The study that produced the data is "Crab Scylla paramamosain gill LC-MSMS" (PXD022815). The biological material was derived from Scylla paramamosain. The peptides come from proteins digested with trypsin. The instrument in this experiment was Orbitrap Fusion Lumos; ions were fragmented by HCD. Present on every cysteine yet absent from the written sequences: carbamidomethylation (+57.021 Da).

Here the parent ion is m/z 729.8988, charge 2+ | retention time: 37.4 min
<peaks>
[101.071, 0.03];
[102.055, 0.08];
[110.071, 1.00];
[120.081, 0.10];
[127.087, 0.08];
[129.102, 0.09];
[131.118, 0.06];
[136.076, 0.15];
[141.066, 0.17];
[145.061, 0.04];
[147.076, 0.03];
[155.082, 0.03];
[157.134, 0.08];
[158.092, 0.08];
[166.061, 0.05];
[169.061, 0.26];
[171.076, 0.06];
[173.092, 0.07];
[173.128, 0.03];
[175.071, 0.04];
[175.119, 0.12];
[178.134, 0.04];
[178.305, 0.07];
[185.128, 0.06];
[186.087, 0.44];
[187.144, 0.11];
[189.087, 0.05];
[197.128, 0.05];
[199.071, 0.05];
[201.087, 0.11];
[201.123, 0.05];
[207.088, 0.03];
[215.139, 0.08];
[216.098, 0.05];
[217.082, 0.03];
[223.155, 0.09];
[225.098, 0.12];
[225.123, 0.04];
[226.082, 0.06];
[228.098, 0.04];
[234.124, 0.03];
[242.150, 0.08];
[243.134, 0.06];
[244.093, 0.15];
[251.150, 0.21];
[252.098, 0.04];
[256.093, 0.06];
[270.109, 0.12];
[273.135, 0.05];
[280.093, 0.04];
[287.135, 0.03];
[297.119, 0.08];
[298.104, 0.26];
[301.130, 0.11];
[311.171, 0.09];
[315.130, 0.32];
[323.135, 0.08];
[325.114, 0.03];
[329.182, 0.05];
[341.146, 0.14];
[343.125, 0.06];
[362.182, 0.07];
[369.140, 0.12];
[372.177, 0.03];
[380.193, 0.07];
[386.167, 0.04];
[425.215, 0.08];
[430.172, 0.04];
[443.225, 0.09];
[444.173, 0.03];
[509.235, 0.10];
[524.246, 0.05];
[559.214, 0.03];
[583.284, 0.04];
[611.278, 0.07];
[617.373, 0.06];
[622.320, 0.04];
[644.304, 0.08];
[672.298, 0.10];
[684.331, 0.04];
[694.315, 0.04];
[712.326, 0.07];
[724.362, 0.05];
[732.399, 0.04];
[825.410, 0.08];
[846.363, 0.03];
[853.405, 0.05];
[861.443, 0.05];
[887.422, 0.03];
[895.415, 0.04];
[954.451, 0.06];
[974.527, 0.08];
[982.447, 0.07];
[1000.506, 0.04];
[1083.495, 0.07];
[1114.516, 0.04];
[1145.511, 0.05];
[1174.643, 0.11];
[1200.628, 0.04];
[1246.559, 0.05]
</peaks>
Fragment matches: none
Candidate: not identified
Precursor neutral mass: 1457.783 Da